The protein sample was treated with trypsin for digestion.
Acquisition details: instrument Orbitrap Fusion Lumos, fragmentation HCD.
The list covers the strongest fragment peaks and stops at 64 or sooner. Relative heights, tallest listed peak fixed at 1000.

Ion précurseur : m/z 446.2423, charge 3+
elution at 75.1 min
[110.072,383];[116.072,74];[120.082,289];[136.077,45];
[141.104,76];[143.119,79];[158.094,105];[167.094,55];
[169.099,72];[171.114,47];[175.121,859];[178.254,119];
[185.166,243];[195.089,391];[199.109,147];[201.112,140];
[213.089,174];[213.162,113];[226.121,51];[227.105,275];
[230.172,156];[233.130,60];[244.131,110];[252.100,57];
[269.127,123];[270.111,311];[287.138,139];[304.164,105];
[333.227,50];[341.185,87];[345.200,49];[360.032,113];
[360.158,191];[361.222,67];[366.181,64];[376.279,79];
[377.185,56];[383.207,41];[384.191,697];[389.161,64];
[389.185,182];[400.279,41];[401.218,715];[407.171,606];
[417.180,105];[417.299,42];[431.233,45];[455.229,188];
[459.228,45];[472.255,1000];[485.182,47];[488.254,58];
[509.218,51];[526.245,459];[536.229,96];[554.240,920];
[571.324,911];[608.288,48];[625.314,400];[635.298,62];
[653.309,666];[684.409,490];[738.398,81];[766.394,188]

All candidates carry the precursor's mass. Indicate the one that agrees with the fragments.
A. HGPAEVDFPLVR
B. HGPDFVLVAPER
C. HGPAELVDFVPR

(B)
For the b and y ions, the match counts are 2 for A, 12 for B and 2 for C.

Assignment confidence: 0.99
Labelled peaks:
175.12 y1
304.16 y2
401.22 y3
201.11 y3++
472.26 y4
571.32 y5
684.41 y6
195.09 b2
407.17 b4
554.24 b5
653.31 b6
766.39 b7
158.09 y1-NH3
287.14 y2-NH3
383.21 y3-H2O
384.19 y3-NH3
455.23 y4-NH3
389.16 b4-H2O
536.23 b5-H2O
635.30 b6-H2O
167.09 a2
526.25 a5
625.31 a6
738.40 a7
141.10 internal AP-CO
143.12 internal VA-CO
169.10 internal AP
171.11 internal VA
185.17 internal VL-CO
199.11 internal PE-CO
213.09 internal PD
213.16 internal VL
227.11 internal PE
270.11 internal GPD
360.16 internal PDF
417.18 internal GPDF
459.23 internal PDFV
110.07 H immonium
120.08 F immonium